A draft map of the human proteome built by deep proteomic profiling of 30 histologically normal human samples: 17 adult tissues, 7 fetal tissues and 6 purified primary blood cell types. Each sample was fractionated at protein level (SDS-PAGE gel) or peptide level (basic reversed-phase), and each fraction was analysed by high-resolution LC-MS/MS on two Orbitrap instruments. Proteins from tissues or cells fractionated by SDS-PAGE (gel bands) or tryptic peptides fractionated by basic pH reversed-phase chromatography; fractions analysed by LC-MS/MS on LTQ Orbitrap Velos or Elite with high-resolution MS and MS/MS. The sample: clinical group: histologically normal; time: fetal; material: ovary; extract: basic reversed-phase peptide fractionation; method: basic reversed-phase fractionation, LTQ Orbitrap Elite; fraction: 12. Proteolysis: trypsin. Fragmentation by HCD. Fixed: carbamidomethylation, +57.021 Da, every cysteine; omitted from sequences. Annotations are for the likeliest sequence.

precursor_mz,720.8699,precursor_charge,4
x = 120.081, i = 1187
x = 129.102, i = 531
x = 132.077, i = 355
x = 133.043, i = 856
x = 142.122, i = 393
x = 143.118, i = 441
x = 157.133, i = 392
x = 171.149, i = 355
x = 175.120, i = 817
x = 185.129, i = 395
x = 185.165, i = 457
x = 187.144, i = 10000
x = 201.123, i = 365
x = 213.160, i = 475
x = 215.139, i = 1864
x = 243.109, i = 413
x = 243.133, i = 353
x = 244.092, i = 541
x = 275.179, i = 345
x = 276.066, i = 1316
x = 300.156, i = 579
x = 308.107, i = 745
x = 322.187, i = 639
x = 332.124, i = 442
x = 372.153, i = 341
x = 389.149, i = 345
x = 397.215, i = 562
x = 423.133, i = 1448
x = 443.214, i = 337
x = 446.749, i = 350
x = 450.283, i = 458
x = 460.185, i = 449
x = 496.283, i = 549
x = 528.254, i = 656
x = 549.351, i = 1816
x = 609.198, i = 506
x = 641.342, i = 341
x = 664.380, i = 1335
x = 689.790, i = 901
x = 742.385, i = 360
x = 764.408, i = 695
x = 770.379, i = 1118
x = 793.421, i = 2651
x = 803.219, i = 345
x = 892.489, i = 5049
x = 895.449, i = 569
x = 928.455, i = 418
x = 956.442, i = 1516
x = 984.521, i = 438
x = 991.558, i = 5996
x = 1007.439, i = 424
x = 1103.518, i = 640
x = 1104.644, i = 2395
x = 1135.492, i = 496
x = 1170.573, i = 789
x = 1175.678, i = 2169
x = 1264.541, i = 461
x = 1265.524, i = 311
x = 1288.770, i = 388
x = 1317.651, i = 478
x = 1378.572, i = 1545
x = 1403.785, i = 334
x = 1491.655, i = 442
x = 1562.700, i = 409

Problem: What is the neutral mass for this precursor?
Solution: Take the m/z, subtract 1.00728, multiply what remains by 4, and you get 2879.450 Da.

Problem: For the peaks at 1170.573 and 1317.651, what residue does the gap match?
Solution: The residue matching the gap of 147.078 is phenylalanine (F), residue mass 147.068.

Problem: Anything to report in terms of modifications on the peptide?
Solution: No, there is none to report.

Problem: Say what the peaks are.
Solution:
120.081 immonium F
133.043 immonium C(cam)
157.133 internal-IA-CO
175.120 y1
185.129 internal-IA
185.165 internal-IV-CO
187.144 a2
213.160 internal-IV
215.139 b2
243.133 internal-LE
244.092 internal-NE
275.179 y4 2+
276.066 internal-CD
300.156 internal-LEG
308.107 internal-FC
322.187 y2
372.153 internal-NEQ
389.149 internal-CDI
397.215 y6 2+
423.133 internal-FCD
443.214 internal-VVED
446.749 y7 2+
450.283 y3
460.185 internal-CDIA
496.283 y8 2+
528.254 internal-NEQR
549.351 y4
664.380 y5
742.385 b6
793.421 y6
892.489 y7
984.521 b8
991.558 y8
1104.644 y9
1170.573 b10
1175.678 y10
1288.770 y11
1317.651 b11
1403.785 y12

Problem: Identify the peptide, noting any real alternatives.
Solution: TLNEQRLEGEFCDIAIVVEDVKFR - confident, 99%